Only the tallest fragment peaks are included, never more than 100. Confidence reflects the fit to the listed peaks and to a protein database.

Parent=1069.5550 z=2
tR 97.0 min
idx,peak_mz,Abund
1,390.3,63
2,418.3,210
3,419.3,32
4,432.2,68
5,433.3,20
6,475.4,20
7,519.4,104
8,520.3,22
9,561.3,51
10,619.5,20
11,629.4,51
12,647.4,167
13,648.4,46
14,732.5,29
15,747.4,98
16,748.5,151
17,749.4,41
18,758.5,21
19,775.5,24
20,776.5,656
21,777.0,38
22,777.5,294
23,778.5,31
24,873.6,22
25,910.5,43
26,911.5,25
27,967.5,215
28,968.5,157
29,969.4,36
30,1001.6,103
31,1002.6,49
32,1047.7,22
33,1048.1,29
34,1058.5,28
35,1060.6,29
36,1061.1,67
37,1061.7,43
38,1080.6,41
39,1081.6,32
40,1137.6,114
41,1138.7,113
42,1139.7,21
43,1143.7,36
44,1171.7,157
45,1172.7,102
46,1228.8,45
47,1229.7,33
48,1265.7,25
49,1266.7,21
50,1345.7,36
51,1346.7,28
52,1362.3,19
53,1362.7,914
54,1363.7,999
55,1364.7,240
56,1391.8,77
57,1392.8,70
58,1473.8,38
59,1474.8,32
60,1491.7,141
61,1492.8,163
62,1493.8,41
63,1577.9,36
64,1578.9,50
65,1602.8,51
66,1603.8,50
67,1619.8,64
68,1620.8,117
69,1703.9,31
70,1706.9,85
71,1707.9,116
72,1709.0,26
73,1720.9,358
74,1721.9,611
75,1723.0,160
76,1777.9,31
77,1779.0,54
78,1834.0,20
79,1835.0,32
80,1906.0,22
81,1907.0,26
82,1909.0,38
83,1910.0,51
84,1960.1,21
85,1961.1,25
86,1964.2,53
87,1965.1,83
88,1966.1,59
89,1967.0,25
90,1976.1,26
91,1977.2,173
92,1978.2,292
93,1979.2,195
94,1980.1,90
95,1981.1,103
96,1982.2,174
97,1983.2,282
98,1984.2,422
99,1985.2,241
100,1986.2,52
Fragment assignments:
1362.7	y11
776.5	b4
1720.9	y14
967.5	y7
418.3	b1
647.4	b3
1492.8	y12 isotope
968.5	y7 isotope
1171.7	b8
748.5	a4
1491.7	y12
1137.6	y9
519.4	b2
1001.6	b6
1172.7	b8 isotope
747.4	y5
1706.9	b12
1391.8	b10
1392.8	b10 isotope
432.2	y3
1619.8	y13
390.3	a1
1964.2	b14
561.3	y4
1602.8	y13-NH3
629.4	b3-H2O
1603.8	y13-NH3 isotope
1002.6	b6 isotope
648.4	b3 isotope
1228.8	b9
910.5	y6
1080.6	y8
1473.8	y12-H2O
1577.9	b11
1345.7	y11-NH3
1143.7	a8
1229.7	b9 isotope
419.3	b1 isotope
1474.8	y12-H2O isotope
1081.6	y8 isotope
1777.9	b13
1060.6	precursor-H2O^2+
1058.5	b7
1346.7	y11-NH3 isotope
1265.7	y10
911.5	y6 isotope
873.6	b5
520.3	b2 isotope
758.5	b4-H2O
1266.7	y10 isotope
619.5	a3
433.3	y3 isotope
Ranked matches:
#1 (+304.21)-ITQEPQGLGYWEAWR (very strong, 99%)
Modified residues: a TMTpro tag on the N-terminus
Elemental formula: C93[13C]7H145N23[15N]2O27
Theoretical neutral mass: 2137.0917 Da
Mass error: +1.7 ppm
Intensity explained: 48%
Backbone bonds with an ion: 14 of 14
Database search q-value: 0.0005
Order taken from the database: none

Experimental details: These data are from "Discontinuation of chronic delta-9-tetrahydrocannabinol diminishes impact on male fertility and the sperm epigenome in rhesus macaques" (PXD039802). Species: Macaca mulatta. Seminal fluid proteins digested on S-Trap micro with trypsin, labelled with TMTpro 18-plex in two plexes with pooled references; 2D reversed-phase fractionation (20 fractions), 140-min LC, Orbitrap Fusion SPS-MS3. The enzyme used for digestion was trypsin. Acquired on Orbitrap Fusion. Expect fragment mass errors of up to 0.5 m/z.